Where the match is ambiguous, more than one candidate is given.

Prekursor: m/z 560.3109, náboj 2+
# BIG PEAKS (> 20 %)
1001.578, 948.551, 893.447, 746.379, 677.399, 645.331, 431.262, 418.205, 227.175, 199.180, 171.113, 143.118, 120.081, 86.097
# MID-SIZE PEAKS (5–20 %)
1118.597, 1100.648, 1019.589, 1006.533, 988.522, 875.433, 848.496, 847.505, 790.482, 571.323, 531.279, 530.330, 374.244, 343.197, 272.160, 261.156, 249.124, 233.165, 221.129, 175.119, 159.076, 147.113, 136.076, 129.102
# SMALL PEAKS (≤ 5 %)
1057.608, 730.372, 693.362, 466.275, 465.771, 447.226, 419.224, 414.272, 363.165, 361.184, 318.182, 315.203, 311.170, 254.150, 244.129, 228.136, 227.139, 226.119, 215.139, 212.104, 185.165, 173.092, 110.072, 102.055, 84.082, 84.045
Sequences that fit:
1. LLFTNLGGER (0.99)
PTMs: none
Chemical formula: C50H82N14O15
Calculated mass: 1118.6084 Da
Bond coverage: 7 of 9
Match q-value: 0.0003
Neutral mass: 1118.607 Da
Order not shown by the fragments: N5-L6, G8-E9
Peak labels: [(893.447, "y8"), (199.180, "a2"), (86.097, "imm L/I"), (171.113, "int(LG)"), (227.175, "b2"), (746.379, "y7"), (143.118, "int(LG-CO)"), (120.081, "imm F"), (645.331, "y6"), (418.205, "y4"), (875.433, "y8-H2O"), (175.119, "y1"), (1006.533, "y9"), (374.244, "b3"), (221.129, "int(FT-CO)"), (249.124, "int(FT)"), (571.323, "b5-H2O"), (988.522, "y9-H2O"), (84.045, "imm E-H2O"), (102.055, "imm E"), (363.165, "int(FTN)"), (447.226, "y8++"), (228.136, "int(NL)"), (361.184, "y3")]

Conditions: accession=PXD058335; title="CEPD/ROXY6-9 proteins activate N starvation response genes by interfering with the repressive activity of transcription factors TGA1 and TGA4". Species sampled: Arabidopsis thaliana. Protease used: trypsin. What were the spectra measured on? Q Exactive HF. Where isotope peaks gave a fragment's charge, it was converted to its singly charged m/z.